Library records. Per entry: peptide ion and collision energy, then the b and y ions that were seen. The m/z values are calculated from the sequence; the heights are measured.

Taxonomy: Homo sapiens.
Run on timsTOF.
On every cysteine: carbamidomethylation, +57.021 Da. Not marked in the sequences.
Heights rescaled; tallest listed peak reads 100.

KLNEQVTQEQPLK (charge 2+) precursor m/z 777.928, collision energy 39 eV
356.229	50	b_3
357.250	100	y_3
485.272	53	b_4
485.308	82	y_4
613.330	45	b_5
712.399	63	b_6
742.409	72	y_6
813.446	47	b_7
843.457	50	y_7
941.505	45	b_8
942.525	53	y_8
1070.548	52	b_9
1070.584	10	y_9
1198.606	95	b_10
1199.627	28	y_10
1408.743	55	b_12
1426.754	69	y_12

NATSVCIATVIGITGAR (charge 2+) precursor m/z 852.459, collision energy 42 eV
404.225	78	y_4
574.331	33	y_6
633.266	34	b_6
687.415	46	y_7
786.483	41	y_8
887.531	58	y_9
918.435	30	b_9
958.568	100	y_10

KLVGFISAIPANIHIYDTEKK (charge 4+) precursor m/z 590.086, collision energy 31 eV
275.208	26	y_2
341.255	26	b_3
505.298	23	y_4
517.269	33	y_8++
545.345	80	b_5
573.811	33	y_9++
630.833	34	y_10++
658.429	22	b_6
666.351	40	y_11++
714.878	100	y_12++
745.461	14	b_7
771.420	33	y_13++
783.388	17	y_6
806.938	22	y_14++
816.498	35	b_8
850.454	31	y_15++
896.472	30	y_7
929.582	32	b_9
980.531	15	y_17++
1033.531	14	y_8
1146.615	13	y_9
1331.695	16	y_11
1428.748	22	y_12

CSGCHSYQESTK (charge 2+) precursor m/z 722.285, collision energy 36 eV
248.160	43	y_2
335.193	100	y_3
464.235	32	y_4
465.122	52	b_4
592.294	54	y_5
602.181	61	b_5
689.213	47	b_6
755.357	36	y_6
842.389	78	y_7
852.276	19	b_7
979.448	49	y_8
980.335	62	b_8
1109.378	41	b_9
1139.479	44	y_9
1196.410	55	b_10
1196.500	44	y_10